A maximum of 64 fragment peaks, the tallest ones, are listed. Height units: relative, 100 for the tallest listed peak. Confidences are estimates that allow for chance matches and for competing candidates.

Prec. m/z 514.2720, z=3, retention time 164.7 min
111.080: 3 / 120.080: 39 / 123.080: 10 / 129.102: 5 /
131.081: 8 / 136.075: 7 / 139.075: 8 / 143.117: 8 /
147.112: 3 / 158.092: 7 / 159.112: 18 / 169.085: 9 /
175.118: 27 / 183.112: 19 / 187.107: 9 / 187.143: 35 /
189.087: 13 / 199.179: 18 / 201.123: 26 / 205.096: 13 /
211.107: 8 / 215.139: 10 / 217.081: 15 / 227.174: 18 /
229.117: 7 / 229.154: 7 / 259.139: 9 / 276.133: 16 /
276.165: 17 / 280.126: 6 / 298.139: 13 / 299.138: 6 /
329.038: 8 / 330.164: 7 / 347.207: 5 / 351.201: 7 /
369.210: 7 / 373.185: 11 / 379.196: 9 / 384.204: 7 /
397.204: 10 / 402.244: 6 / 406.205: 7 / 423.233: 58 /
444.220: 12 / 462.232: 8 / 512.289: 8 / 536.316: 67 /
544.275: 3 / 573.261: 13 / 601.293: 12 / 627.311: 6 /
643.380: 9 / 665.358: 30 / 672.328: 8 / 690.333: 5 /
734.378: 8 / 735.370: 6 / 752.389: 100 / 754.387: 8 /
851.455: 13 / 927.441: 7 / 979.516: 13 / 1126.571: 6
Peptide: EVSVFGAVSELFTR 0.99
PTMs: none; Chemical formula: C70H109N17O22; Calculated monoisotopic mass: 1539.7933 Da; Mass error: +0.6 ppm; Bonds covered: 9 of 13; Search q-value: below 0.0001; Protein's organism: Mus musculus; Measured neutral mass: 1539.794 Da
Annotated peaks:
Imm-F	120.080
y1-NH3	158.092
VS-CO internal	159.112
y1	175.118
VS internal	187.107
SE-CO internal	189.087
a2	201.123
FG internal	205.096
b2-H2O	211.107
SE internal	217.081
b2	229.117
y2-NH3	259.139
FGA internal	276.133
y2	276.165
b3-H2O	298.139
SEL internal	330.164
b4-H2O	397.204
y3-NH3	406.205
y3	423.233
y4	536.316
b5-H2O	544.275
b6-H2O	601.293
y5	665.358
b7-H2O	672.328
y6-H2O	734.378
y6-NH3	735.370
y6	752.389
y7	851.455
y9	979.516

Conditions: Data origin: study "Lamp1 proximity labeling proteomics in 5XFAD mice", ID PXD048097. Sample source (organism): Mus musculus. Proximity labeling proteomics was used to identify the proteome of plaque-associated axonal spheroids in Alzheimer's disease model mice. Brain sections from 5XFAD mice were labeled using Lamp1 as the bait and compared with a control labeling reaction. The protein sample was treated with trypsin for digestion. Instrument = Q Exactive; fragmentation = HCD.